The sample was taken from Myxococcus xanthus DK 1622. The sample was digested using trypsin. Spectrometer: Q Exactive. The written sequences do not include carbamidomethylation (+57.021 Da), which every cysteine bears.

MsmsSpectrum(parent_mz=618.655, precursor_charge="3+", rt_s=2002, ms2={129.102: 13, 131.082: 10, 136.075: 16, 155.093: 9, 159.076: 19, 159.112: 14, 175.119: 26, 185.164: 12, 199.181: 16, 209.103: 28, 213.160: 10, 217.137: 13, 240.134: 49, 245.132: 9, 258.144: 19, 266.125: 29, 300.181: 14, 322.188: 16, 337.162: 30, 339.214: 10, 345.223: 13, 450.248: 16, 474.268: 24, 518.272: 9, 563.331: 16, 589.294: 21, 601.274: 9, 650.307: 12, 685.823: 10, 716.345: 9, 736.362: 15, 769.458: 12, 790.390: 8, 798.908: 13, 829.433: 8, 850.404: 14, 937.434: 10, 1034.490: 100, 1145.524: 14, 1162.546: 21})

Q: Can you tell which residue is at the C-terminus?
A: R = arginine.

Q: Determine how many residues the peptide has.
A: Its length is 17 residues.

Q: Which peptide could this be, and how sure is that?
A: ASVLLAHQPSNFDEVAR (almost certain, 99%)

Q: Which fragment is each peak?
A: 1034.490: y9, 240.134: b3-H2O, 337.162: internal AHQ, 266.125: internal HQ, 209.103: internal AH, 175.119: y1, 474.268: y4, 589.294: y5, 1162.546: y10, 159.076: b2, 258.144: b3, 450.248: internal LAHQ, 322.188: internal LAH, 736.362: y6, 1145.524: y10-NH3, 850.404: y7, 798.908: y14^2, 345.223: y3, 185.164: internal VL-CO, 650.307: y11^2, 131.082: a2, 937.434: y8, 685.823: y12^2, 213.160: internal VL, 790.390: y14-NH3^2

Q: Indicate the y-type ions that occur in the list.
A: y1, y3, y4, y5, y6, y7, y8, y9, y10, y11, y12 and y14.